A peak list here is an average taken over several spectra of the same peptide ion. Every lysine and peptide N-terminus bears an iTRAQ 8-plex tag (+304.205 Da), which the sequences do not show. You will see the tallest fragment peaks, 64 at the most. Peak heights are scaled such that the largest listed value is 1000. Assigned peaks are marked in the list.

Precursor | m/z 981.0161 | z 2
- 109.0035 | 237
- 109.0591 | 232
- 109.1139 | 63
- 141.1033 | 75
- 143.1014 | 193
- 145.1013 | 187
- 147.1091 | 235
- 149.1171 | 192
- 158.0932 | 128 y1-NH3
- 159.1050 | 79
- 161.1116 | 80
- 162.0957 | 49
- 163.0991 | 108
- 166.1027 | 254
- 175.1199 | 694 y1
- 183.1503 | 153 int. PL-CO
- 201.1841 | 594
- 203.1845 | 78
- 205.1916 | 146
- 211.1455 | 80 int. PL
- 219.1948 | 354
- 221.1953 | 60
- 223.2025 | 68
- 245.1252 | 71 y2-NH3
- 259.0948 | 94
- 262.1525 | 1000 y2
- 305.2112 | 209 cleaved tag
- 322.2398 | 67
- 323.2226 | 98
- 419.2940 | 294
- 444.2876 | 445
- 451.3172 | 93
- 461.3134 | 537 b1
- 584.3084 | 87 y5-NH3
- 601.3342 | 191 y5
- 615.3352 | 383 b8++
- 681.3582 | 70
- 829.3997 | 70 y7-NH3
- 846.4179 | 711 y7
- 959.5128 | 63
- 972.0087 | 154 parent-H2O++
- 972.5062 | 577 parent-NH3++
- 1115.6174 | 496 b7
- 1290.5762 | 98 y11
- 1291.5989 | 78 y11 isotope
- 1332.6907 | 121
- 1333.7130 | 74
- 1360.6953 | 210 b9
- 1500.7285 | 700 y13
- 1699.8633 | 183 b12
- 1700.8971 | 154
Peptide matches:
* RPLPTMDNMPIESR (confidence 99%)
Species: Escherichia coli; Order not shown by the fragments: P2-L3, P4-D7, P10-E12

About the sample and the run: Taxonomy: Escherichia coli. Peptide fragmentation: HCD.